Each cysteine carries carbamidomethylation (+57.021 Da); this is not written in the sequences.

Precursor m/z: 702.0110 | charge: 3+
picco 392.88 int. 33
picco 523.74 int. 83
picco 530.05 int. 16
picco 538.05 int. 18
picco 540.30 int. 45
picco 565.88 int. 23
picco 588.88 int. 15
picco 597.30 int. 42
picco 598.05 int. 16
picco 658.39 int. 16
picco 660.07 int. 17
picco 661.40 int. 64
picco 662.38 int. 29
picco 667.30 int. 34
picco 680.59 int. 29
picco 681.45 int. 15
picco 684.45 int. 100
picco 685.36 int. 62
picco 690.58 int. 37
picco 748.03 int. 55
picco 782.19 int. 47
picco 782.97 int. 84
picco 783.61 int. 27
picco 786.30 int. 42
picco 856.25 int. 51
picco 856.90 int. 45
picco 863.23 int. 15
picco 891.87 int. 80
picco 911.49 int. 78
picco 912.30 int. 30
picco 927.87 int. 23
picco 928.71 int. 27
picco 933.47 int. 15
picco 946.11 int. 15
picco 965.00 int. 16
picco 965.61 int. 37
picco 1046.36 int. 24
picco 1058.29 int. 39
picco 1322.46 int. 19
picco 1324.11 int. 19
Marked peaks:
782.97	b_13++
523.74	b_9++
891.87	b_15++
911.49	y_7
856.25	b_14++
782.19	y_6
540.30	y_4
597.30	b_10++
786.30	b_7
1058.29	y_8
965.61	b_16++
392.88	y_3
912.30	y_7 M+1
1046.36	b_9
1322.46	b_11
660.07	y_10++
530.05	y_8++
933.47	b_8
Top hit: DRFGNPVFLFENQFAM(ox)R
Confidence in the match: confident
Molecular formula: C96H138N26O26S
Matched intensity: 53%
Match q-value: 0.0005
Source protein: Peptide chain release factor 3 (prfC, A0A2T5IQZ9)
Location: 494-510
Taxon: Trichococcus patagoniensis
Precursor neutral mass: 2103.011 Da
Order not shown by the fragments: D1-V7, N12-Q13

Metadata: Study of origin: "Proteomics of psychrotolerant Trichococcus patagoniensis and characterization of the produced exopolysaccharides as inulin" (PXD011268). This sample is of Trichococcus patagoniensis origin. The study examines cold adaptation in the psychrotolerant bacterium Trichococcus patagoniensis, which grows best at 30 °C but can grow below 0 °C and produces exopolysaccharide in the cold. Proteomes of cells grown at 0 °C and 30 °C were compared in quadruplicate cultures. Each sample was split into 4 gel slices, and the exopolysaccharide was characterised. Cells lysed by French press; 40 µg protein run briefly on SDS gel, Coomassie stained, reduced and carbamidomethylated, cut into 4 slices, in-gel trypsin digestion; nanoLC–LTQ-Orbitrap XL MS/MS. Sample conditions: strain: DSM 18806T; material: cells; treatment: growth at 30 °C; extract: French press lysate, in-gel tryptic digest; fraction: gel slice a. Proteins were cut into peptides with trypsin. Fragmented by CID. The fragment scans are low resolution (about ±0.5 m/z).